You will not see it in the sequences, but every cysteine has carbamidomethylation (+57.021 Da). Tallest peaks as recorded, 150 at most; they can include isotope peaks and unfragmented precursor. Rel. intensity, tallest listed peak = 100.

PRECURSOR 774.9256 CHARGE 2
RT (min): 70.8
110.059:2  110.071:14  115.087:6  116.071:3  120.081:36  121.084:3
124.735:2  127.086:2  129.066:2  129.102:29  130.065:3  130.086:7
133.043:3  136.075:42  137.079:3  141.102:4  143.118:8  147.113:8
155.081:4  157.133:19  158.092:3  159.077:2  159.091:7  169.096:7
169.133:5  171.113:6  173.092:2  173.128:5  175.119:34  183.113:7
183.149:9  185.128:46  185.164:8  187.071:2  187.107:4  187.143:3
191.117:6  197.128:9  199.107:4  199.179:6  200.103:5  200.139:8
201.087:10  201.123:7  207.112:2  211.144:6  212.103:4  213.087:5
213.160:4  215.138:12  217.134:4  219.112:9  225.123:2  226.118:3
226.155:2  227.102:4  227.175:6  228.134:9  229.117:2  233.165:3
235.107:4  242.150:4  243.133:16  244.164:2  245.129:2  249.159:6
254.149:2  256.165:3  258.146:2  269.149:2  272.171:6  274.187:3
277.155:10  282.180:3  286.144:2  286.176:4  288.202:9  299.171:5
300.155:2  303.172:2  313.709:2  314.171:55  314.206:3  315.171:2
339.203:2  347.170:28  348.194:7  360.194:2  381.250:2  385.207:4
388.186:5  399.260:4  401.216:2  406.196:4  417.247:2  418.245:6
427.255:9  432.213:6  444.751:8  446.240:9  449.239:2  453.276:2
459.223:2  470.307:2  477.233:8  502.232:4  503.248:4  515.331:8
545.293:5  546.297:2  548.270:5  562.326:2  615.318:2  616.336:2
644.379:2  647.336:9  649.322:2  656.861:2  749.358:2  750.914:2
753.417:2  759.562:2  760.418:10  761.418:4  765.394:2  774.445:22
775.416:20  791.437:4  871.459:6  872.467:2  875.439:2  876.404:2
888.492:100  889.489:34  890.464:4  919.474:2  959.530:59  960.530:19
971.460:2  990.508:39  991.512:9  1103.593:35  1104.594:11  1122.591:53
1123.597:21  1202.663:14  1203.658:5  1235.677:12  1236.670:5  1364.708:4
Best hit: LAELYAPFEQIVR 0.99
Formula: C73H113N17O20 | Theoretical neutral mass: 1547.8348 Da | Precursor mass error: +1.2 ppm | From protein: DUF1819 family protein (Moth_0642, Q2RKR9) | Protein positions: 31-43 | Protein's organism: Moorella thermoacetica
What each peak is:
* 175.119 = y1
* 274.187 = y2
* 515.331 = y4
* 791.437 = y6
* 888.492 = y7
* 444.751 = y7++
* 959.530 = y8
* 1122.591 = y9
* 1235.677 = y10
* 1364.708 = y11
* 185.128 = b2
* 314.171 = b3
* 427.255 = b4
* 158.092 = y1-NH3
* 871.459 = y7-NH3
* 157.133 = a2
* 286.176 = a3
* 399.260 = a4
* 141.102 = int AP-CO
* 169.096 = int AP
* 173.092 = int AE-CO
* 185.164 = int IV-CO
* 201.087 = int AE
* 207.112 = int YA-CO
* 213.160 = int IV
* 215.138 = int EL-CO
* 217.134 = int PF-CO
* 225.123 = int EL-H2O
* 235.107 = int YA
* 242.150 = int QI
* 243.133 = int EL
* 245.129 = int PF
* 249.159 = int LY-CO
* 277.155 = int LY
* 348.194 = int LYA
* 388.186 = int ELY-H2O
* 406.196 = int ELY
* 477.233 = int AELY
* 502.232 = int PFEQ
* 120.081 = imm F
* 136.075 = imm Y
* 121.084 = imm F M+1
* 137.079 = imm Y M+1
* 315.171 = b3 M+1
* 872.467 = y7-NH3 M+1
* 889.489 = y7 M+1
* 960.530 = y8 M+1
* 1123.597 = y9 M+1
* 1236.670 = y10 M+1

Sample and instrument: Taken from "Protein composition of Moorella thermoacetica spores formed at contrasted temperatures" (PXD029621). Species sampled: Moorella thermoacetica ATCC 39073. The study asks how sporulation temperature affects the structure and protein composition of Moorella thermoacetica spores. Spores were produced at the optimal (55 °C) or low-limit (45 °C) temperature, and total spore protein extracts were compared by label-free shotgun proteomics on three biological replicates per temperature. Sample conditions: strain: ATCC 39073; material: spores; treatment: sporulation at 55 °C; medium: meat liver agar; extract: total spore protein extract. Protein digestion was performed with trypsin. The measurements used Exactive Plus as the mass spectrometer and HCD for fragmentation.